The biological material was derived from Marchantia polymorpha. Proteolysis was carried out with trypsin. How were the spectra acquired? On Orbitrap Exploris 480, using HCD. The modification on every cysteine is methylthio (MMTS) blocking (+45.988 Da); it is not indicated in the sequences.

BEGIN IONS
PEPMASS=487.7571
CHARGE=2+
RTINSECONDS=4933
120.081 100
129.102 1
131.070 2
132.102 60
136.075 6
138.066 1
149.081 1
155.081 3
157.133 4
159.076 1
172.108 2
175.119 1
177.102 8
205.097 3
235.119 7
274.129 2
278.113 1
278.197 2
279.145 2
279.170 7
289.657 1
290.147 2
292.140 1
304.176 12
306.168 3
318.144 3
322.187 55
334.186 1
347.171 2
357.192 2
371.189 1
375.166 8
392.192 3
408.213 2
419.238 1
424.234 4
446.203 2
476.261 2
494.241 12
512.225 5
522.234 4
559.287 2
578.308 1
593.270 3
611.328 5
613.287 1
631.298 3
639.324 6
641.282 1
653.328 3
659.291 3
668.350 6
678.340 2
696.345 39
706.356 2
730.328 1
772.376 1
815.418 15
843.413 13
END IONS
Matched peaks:
120.081	imm. F
132.102	y1
136.075	imm. Y
155.081	PG internal
157.133	a2
177.102	GF-28 internal
205.097	GF internal
235.119	HP internal
278.113	GYG internal
279.170	y2
292.140	HPG internal
304.176	b3-18
318.144	PGY internal
322.187	b3
375.166	PGYG internal
419.238	b4
476.261	b5
522.234	PGYGF internal
611.328	a6
639.324	b6
653.328	y6
668.350	a7
678.340	b7-18
696.345	b7
815.418	a8
843.413	b8
Sequences that fit: {"AIHPGYGFL": "99%"}
Modified residues: none | Mass error: -2.6 ppm | Explained intensity: 83% | Species: Marchantia polymorpha | Neutral mass: 973.500 Da | Order not fixed by the main ion series: A1-H3